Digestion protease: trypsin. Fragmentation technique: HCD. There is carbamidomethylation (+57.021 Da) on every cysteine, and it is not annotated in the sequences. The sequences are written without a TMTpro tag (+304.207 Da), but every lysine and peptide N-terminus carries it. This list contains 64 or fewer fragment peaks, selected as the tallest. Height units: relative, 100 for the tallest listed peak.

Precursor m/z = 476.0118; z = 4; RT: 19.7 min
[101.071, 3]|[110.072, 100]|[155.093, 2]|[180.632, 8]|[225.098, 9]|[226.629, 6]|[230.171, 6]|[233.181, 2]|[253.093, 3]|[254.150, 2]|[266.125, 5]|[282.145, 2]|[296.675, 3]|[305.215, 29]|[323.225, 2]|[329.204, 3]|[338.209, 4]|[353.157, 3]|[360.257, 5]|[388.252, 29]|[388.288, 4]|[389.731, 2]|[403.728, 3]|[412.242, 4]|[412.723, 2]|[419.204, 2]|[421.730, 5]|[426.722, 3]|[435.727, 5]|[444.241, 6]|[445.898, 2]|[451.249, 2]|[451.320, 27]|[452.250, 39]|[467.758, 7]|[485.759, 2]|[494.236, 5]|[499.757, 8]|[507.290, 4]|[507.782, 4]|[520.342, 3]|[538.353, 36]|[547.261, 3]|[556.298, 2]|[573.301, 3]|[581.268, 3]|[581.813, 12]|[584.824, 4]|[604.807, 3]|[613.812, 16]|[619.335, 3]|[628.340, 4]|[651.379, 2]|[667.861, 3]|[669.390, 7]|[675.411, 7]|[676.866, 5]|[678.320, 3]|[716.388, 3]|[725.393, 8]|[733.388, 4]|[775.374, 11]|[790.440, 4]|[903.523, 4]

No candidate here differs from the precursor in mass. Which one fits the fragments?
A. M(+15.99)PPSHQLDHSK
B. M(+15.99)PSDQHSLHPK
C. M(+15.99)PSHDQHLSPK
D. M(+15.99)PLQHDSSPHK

(A)
Per candidate, the matched b and y ions number 16 for A, 4 for B, 4 for C and 6 for D.

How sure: 99%
Labelled peaks:
ion	m/z
imm Q	101.07
imm H	110.07
internal SH	225.10
internal DH	253.09
internal HQ	266.13
internal PPS	282.15
cleaved tag	305.22
y3-H2O++	329.20
y3++	338.21
internal SHQ	353.16
internal PPSH	419.20
b5-H2O++	426.72
b5++	435.73
y1+	451.32
b1+	452.25
internal HQLD	494.24
b6++	499.76
y6-H2O++	507.29
y6-NH3++	507.78
y2-H2O+	520.34
y2+	538.35
internal PPSHQ	547.26
b7++	556.30
y7++	584.82
b8-H2O++	604.81
b8++	613.81
y8-H2O++	619.34
y8++	628.34
y9-H2O++	667.86
b4-CH4SO+	669.39
y3+	675.41
y9++	676.87
internal PSHQLD	678.32
y10-H2O++	716.39
y10++	725.39
b4+	733.39
y4+	790.44
y5+	903.52